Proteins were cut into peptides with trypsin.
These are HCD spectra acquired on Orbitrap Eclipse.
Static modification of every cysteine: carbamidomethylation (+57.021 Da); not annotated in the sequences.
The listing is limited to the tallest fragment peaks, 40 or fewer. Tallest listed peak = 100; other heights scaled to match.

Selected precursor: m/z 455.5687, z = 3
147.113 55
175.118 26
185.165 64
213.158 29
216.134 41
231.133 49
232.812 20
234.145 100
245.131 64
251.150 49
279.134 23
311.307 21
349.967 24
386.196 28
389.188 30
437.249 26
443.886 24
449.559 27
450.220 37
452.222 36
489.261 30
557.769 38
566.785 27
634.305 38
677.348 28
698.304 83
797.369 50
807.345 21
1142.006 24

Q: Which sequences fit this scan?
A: HLTHAQTNLDSK (confidence 99%)

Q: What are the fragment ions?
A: 147.11: y1 | 216.13: y2-H2O | 234.15: y2 | 245.13: b4++ | 251.15: b2 | 386.20: b7-H2O++ | 449.56: p-H2O+++ | 452.22: b8++ | 489.26: b4 | 557.77: y10++ | 677.35: y6

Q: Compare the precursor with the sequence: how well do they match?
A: The deviation from the calculated m/z of 455.5688 is -0.1 ppm.

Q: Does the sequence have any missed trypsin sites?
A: Missed sites: 0.

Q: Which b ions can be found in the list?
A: b2, b4 and b8.

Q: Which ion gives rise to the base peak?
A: m/z 234.145 corresponds to y2, i.e. the last 2 residues (SK), charge 1+.